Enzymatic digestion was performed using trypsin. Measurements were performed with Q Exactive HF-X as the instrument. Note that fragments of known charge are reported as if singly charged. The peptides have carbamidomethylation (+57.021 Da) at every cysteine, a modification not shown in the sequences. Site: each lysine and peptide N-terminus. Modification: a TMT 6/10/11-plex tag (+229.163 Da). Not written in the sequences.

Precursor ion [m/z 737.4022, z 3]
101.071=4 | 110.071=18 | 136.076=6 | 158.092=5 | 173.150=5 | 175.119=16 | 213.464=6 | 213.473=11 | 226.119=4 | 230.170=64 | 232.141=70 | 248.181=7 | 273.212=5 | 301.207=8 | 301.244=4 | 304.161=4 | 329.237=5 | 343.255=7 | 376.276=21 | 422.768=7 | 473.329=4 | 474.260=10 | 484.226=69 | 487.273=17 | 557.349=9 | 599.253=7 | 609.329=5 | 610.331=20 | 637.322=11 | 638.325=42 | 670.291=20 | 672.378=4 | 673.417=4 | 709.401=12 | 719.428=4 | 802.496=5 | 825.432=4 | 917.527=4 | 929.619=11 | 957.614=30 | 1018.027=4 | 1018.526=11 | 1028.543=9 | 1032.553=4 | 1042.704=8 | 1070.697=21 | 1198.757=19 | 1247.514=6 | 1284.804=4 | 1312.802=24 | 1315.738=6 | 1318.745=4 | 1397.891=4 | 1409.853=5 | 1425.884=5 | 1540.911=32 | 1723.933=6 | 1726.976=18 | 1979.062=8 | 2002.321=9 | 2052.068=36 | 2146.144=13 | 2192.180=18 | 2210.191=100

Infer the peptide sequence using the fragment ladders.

Neutral mass 2209.185 Da (precursor m/z 737.4022, 3+).

y ladder as read from the C-terminus, with water plus a proton (19.018) as the base:
y1 175.119: +156.101 = R
y2 232.141: +57.022 = G
y4 484.226: +252.085 = possibly D + H (order not shown)
y5 599.253: +115.027 = tentatively D
y6 670.291: +71.038 = A
y 1723.933: +1053.642 = a stretch of undetermined residues
Subtracting the last y ion from MH+: 486.26 = possibly C(+57.02) + P, or E + Q, after taking off the terminal +229.16 (order not shown)

With a proton (1.007) as the starting point, the b ladder from the N-terminus reads:
b1 301.207: +300.200 = A with the terminal +229.16
b 487.273: +186.066 = possibly W, or A + D, or E + G (order not shown)
b 957.614: +470.341 = possibly K(+229.16) + L/I (order not shown)
b 1070.697: +113.083 = L/I
b 1198.757: +128.060 = Q
b 1312.802: +114.045 = N
b 1425.884: +113.082 = L/I
b 1540.911: +115.027 = D
b 1726.976: +186.065 = possibly W, or A + D, or E + G (order not shown)
b 1979.062: +252.086 = possibly D + H (order not shown)
Step from the final b ion to the whole peptide (MH+ - H2O): 213.12 = possibly G + R, or N + V (order not shown)

Reading, N- to C-terminus: A(186.066 Da)(470.341 Da)LQNLDA(115.027 Da)(252.086 Da)GR (unresolved stretches are given as masses). Mass does not tell L from I, so L stands for either.

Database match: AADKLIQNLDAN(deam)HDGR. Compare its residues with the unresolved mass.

AD accounts for the 186.066 gap (calc. 186.064).
K(tmt)L accounts for the 470.341 gap (calc. 470.342).
N(deam) accounts for the 115.027 gap (calc. 115.027).
HD accounts for the 252.086 gap (calc. 252.086).
Whole peptide: calculated 2209.186 Da, measured 2209.185.

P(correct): 99%
Ion assignments: y1 +R at 175.12, y2 +G at 232.14, y4 +HD at 484.23, y5 +N(deam) at 599.25, y6 +A at 670.29, y13 at 1723.93, b1 +A at 301.21, b3 +AD at 487.27, b4++ +K at 422.77, b5 +L at 957.61, b6 +I at 1070.70, b7 +Q at 1198.76, b8 +N at 1312.80, b9 +L at 1425.88, b10 +D at 1540.91, b12 +AN(deam) at 1726.98, b14 +HD at 1979.06, y1-NH3 at 158.09, a1 at 273.21, a5 at 929.62, a6 at 1042.70, a8 at 1284.80, a9 at 1397.89, prec at 2210.19, immonium Q at 101.07, immonium H at 110.07, intact tag at 230.17